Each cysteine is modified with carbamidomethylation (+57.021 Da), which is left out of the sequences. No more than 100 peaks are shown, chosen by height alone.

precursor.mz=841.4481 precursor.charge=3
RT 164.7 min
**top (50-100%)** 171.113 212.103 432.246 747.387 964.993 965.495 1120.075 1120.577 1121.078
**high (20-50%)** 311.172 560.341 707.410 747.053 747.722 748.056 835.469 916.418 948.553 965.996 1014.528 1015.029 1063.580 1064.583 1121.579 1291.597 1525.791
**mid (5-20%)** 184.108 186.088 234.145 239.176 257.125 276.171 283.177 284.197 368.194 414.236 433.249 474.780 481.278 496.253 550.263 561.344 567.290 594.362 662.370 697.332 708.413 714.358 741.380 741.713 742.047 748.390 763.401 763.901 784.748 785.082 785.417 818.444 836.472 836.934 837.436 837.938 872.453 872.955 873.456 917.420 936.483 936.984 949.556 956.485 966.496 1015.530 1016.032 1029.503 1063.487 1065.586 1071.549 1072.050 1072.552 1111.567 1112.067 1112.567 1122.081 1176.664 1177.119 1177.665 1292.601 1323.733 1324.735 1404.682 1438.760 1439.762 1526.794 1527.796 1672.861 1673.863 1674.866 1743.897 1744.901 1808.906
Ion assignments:
234.145: y2
432.246: y4
560.341: y5
707.410: y6
835.469: y7
948.553: y8
474.780: y8^2
1063.580: y9
1176.664: y10
1323.733: y11
662.370: y11^2
1438.760: y12
1525.791: y13
763.401: y13^2
1672.861: y14
836.934: y14^2
1743.897: y15
872.453: y15^2
936.483: y16^2
964.993: y17^2
1014.528: y18^2
1071.549: y19^2
1120.075: y20^2
747.053: y20^3
784.748: y21^3
171.113: b2
284.197: b3
594.362: b6
414.236: y4-18
818.444: y7-17
956.485: y17-17^2
1111.567: y20-17^2
184.108: internal-PN-28
186.088: internal-GQ
212.103: internal-PN
257.125: internal-GQA
276.171: internal-FK
311.172: internal-PNV
368.194: internal-PNVG
496.253: internal-PNVGQ
567.290: internal-PNVGQA
433.249: y4 iso1
561.344: y5 iso1
708.413: y6 iso1
747.387: y20^3 iso1
747.722: y20^3 iso2
748.056: y20^3 iso3
763.901: y13^2 iso1
785.082: y21^3 iso1
785.417: y21^3 iso2
836.472: y7 iso1
837.436: y14^2 iso1
837.938: y14^2 iso2
872.955: y15^2 iso1
873.456: y15^2 iso2
936.984: y16^2 iso1
949.556: y8 iso1
965.495: y17^2 iso1
965.996: y17^2 iso2
966.496: y17^2 iso3
1015.029: y18^2 iso1
1015.530: y18^2 iso2
1016.032: y18^2 iso3
1064.583: y9 iso1
1065.586: y9 iso2
1072.050: y19^2 iso1
1072.552: y19^2 iso2
1112.067: y20-17^2 iso1
1112.567: y20-17^2 iso2
1120.577: y20^2 iso1
1121.078: y20^2 iso2
1121.579: y20^2 iso3
1177.665: y10 iso1
1324.735: y11 iso1
1439.762: y12 iso1
1526.794: y13 iso1
1527.796: y13 iso2
1673.863: y14 iso1
1674.866: y14 iso2
1744.901: y15 iso1
Top hit: VALPNVGQAFSDFLDLQFKPTSK - secure, 99%
Modifications: none; Chemical formula: C117H180N28O34; Monoisotopic mass: 2521.3217 Da; Mass error: +0.3 ppm; Bonds covered: 19 of 22; Residues the ladder does not order: V1-A2, P20-T21, S22-K23

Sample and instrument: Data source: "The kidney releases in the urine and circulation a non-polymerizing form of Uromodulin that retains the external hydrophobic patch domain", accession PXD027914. The peptides result from digestion with trypsin. MS/MS fragmentation: HCD.